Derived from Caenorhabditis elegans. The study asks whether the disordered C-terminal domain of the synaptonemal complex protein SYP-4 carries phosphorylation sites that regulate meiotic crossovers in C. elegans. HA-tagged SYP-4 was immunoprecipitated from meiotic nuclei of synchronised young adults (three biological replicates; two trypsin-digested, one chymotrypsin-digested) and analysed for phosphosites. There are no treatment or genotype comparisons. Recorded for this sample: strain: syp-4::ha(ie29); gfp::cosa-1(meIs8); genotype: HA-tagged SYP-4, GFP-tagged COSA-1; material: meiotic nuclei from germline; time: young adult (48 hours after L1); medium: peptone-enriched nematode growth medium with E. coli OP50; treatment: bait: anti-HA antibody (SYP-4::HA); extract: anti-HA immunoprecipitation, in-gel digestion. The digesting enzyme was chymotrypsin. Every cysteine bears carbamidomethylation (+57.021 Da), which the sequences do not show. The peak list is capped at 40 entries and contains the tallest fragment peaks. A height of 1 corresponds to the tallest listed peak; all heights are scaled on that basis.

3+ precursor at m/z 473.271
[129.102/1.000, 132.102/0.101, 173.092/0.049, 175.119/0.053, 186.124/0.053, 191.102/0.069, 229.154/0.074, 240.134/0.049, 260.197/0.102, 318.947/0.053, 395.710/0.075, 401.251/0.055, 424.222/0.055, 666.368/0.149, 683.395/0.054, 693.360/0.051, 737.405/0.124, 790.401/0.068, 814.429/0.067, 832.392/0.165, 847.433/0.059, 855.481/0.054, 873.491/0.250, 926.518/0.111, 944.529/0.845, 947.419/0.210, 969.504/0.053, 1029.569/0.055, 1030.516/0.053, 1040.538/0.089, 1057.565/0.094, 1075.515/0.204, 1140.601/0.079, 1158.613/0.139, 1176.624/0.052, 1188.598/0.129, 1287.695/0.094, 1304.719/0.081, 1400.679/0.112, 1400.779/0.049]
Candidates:
1. KGSKKVNDEATKL - 99%
Chemical formula: C60H108N18O21
Explained intensity: 17%
Species: Caenorhabditis elegans
Measured neutral mass: 1416.791 Da
Termini: one end was not made by the enzyme
Order taken from the database: K1-G2, S3-K4, K5-V6, N7-A10
Assignments: b11 at 1158.613, y2 at 260.197, y1 at 132.102, b10 at 1057.565, b10-NH3 at 1040.538, b11-H2O at 1140.601, y7 at 790.401, a10 at 1029.569, b4 at 401.251, b2 at 186.124, b9-NH3 at 969.504